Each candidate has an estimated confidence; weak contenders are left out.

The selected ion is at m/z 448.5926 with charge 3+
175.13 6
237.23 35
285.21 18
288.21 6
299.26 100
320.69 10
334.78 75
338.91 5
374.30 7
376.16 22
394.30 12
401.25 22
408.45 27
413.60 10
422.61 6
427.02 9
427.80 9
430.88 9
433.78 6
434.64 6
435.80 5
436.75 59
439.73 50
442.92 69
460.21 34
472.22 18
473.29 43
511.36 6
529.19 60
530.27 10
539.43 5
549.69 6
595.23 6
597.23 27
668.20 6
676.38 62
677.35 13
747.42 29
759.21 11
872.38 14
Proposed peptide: [TMT6plex]-TEHAFQLIR (almost certain, 99%)
Modified residues: a TMT 6/10/11-plex tag on the N-terminus
Chemical formula: C58[13C]4H99N16[15N]O16
Monoisotopic mass: 1342.7560 Da
Precursor error: -0.0 ppm
Matched intensity: 54%
Backbone bonds with an ion: 7 of 8
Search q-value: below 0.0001
Source protein: Erythroid differentiation-related factor 1 (Edrf1, Q6GQV7)
Explained peaks: 299.26 b(3)^2+; 334.78 b(4)^2+; 676.38 y(5); 529.19 y(4) or b(7)^2+; 460.21 b(2); 747.42 y(6); 408.45 b(5)^2+; 597.23 b(3); 401.25 y(3); 472.22 b(6)^2+; 677.35 y(5) isotope; 374.30 y(6)^2+; 175.13 y(1); 433.78 y(7)-H2O^2+; 288.21 y(2); 668.20 b(4); 338.91 y(5)^2+

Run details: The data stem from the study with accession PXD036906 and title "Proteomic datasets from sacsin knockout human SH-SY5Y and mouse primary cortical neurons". Sampled organism(s): Mus musculus. Proteolytic enzyme: trypsin. Fragmented using CID. The fragment scans are low resolution (about ±0.5 m/z).